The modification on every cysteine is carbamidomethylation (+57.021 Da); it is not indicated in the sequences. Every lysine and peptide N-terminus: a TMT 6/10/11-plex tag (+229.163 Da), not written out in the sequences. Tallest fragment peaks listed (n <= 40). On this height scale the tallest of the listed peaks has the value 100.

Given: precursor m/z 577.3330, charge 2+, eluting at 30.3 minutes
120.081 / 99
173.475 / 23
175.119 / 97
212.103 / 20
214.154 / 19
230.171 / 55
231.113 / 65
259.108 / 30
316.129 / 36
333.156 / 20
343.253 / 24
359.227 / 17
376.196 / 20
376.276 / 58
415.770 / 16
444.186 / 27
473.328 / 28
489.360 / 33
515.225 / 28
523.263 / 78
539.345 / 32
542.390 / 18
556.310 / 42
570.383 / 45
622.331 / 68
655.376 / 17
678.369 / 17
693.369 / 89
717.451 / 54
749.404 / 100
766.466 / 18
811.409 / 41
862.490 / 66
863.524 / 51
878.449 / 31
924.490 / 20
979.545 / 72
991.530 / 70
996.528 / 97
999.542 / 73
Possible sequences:
  LGGIFFDR	0.95
Error: +1.7 ppm; Intensity explained: 28%; Backbone bonds with an ion: 4 of 7; Termini: one end was not made by the enzyme; Order taken from the database: G2-I4, F6-D7
Matched peaks: [(120.081, "imm. F"), (175.119, "y1"), (230.171, "cleaved tag"), (343.253, "b1"), (542.390, "a4"), (570.383, "b4"), (717.451, "b5"), (811.409, "y7"), (979.545, "b7")]

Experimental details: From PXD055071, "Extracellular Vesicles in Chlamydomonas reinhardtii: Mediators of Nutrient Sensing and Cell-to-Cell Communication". Sample: Chlamydomonas reinhardtii. Conditions of this sample: material: extracellular vesicles from culture medium. The digest was prepared with trypsin. MS/MS on Orbitrap Fusion, fragmentation by HCD.